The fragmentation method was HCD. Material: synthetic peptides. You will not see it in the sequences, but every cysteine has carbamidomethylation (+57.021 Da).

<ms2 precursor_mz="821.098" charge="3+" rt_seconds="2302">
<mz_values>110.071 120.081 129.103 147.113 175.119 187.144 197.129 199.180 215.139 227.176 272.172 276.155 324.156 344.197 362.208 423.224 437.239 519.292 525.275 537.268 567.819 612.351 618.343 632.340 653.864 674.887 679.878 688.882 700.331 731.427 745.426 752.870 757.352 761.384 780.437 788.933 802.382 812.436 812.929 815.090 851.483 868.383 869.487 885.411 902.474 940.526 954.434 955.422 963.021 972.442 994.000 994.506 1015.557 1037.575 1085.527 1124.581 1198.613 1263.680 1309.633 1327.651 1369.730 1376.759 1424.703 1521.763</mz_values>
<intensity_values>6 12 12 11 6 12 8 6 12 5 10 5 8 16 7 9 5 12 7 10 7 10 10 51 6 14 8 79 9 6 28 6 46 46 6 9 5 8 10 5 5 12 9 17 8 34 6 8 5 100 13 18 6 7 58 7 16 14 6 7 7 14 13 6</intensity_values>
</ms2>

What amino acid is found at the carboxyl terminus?
The residue is lysine (K).

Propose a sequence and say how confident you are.
ITFIHKEAPPEIISQGYNFEK, probability 0.99

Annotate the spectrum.
  110.071 imm. H
  120.081 imm. F
  129.103 y1-H2O
  147.113 y1
  187.144 a2
  197.129 b2-H2O
  199.180 int. II-CO
  215.139 b2
  227.176 int. II
  276.155 y2
  324.156 int. PPE
  344.197 b3-H2O
  362.208 b3
  423.224 y3
  437.239 int. PPEI
  519.292 b9++
  537.268 y4
  567.819 b10++
  612.351 b5
  632.340 b11++
  679.878 b12-H2O++
  688.882 b12++
  700.331 y5
  745.426 b13++
  752.870 y13-NH3++
  757.352 y6
  761.384 y13++
  788.933 b14++
  815.090 precursor-H2O+++
  851.483 b7-H2O
  868.383 y7-NH3
  869.487 b7
  885.411 y7
  940.526 b8
  954.434 y8-H2O
  955.422 y8-NH3
  963.021 b17++
  972.442 y8
  994.000 y17++
  994.506 y17++ isotope
  1037.575 b9
  1085.527 y9
  1198.613 y10
  1263.680 b11
  1309.633 y11-H2O
  1327.651 y11
  1376.759 b12
  1424.703 y12
  1521.763 y13

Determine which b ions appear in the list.
b2, b3, b5, b7, b8, b9, b10, b11, b12, b13, b14 and b17.